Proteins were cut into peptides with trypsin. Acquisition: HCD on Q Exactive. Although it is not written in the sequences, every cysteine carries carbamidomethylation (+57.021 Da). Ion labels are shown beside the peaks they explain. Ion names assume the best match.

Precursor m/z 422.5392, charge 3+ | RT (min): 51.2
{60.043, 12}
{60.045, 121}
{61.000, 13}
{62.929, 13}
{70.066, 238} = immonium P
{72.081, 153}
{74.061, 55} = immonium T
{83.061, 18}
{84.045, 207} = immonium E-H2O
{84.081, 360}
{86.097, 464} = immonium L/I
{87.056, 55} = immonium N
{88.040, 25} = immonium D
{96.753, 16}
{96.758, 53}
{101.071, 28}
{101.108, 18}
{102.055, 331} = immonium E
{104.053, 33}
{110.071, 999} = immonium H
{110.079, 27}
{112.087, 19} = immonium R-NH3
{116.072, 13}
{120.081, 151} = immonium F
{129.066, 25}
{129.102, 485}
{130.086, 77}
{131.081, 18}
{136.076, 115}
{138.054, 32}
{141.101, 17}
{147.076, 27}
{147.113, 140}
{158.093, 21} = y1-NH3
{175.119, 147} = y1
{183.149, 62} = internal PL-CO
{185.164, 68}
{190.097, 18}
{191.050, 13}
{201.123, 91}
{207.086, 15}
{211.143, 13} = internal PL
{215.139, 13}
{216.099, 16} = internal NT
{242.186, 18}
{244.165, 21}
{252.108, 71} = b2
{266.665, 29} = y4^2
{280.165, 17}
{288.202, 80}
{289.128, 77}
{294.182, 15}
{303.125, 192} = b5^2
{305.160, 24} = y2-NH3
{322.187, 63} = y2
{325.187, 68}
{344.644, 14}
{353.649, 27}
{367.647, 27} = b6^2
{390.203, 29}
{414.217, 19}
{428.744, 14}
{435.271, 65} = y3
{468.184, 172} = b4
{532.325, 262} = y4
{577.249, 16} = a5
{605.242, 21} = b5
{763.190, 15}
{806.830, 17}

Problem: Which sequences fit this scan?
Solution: HNTDHEPLFR
Estimated probability: 99%
Lower-ranked matches: none close

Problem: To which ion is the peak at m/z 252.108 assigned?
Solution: You are looking at b2 at m/z 252.108, which corresponds to the first 2 residues (HN), charge 1+.